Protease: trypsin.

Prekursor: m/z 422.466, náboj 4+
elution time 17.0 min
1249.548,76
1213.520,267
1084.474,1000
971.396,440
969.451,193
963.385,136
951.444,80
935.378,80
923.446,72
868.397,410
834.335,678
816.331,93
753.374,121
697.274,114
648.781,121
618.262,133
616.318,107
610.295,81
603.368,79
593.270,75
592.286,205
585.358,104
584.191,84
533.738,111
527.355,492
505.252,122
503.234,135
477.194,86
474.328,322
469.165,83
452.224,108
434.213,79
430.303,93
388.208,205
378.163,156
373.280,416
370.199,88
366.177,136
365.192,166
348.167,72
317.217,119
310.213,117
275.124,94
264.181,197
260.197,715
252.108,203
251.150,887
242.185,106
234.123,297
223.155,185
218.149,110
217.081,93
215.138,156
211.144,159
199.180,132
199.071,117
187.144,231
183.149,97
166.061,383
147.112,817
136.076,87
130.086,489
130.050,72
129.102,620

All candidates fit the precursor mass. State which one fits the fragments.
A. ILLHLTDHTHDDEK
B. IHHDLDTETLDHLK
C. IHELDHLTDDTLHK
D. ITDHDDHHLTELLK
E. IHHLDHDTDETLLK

Option: E; peptide: IHHLDHDTDETLLK. Matching the b and y ions to the spectrum gives 1 for A, 7 for B, 2 for C, 11 for D and 14 for E.

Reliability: high
Assigned peaks:
147.112 → y1
260.197 → y2
373.280 → y3
187.144 → y3^2+
474.328 → y4
603.368 → y5
251.150 → b2
388.208 → b3
616.318 → b5
753.374 → b6
868.397 → b7
969.451 → b8
1084.474 → b9
1213.520 → b10
129.102 → y1-18
130.086 → y1-17
242.185 → y2-18
585.358 → y5-18
370.199 → b3-18
951.444 → b8-18
533.738 → b9-18^2+
648.781 → b11-18^2+
223.155 → a2
199.071 → int DT-18
215.138 → int TL
217.081 → int DT
275.124 → int HH
366.177 → int HLD
469.165 → int DHDT
503.234 → int HHLD